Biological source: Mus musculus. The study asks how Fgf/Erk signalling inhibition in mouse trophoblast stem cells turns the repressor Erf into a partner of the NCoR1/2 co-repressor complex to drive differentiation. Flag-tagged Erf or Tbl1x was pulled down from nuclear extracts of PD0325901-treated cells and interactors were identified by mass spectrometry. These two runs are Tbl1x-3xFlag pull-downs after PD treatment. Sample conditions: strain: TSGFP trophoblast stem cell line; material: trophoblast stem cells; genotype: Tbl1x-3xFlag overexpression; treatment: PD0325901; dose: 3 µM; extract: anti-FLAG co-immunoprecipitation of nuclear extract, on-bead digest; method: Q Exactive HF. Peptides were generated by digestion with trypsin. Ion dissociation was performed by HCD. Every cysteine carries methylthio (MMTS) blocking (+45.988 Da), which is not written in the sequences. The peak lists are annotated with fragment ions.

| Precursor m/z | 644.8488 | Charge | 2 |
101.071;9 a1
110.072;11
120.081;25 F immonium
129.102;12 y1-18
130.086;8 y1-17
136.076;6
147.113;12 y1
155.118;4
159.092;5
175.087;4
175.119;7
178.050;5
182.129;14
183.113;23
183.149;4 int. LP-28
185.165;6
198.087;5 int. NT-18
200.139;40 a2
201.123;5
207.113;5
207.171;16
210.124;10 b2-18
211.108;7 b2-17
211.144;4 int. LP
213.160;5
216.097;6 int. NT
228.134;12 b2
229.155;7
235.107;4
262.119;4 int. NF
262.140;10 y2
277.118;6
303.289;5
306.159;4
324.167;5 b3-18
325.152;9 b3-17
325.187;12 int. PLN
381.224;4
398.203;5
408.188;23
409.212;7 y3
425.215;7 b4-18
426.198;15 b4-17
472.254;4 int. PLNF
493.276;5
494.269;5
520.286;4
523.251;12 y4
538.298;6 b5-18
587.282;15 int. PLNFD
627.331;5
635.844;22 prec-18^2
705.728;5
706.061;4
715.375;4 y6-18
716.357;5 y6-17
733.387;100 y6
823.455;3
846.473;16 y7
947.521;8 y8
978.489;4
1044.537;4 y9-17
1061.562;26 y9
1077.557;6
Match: QVNTLPLNFDK
Confidence: 0.99
Runners-up: none close
Error: +0.6 ppm | Cleavages seen: 8 of 10 | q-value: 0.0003 | Protein's organism: Mus musculus | Cleavage: one end was not made by the enzyme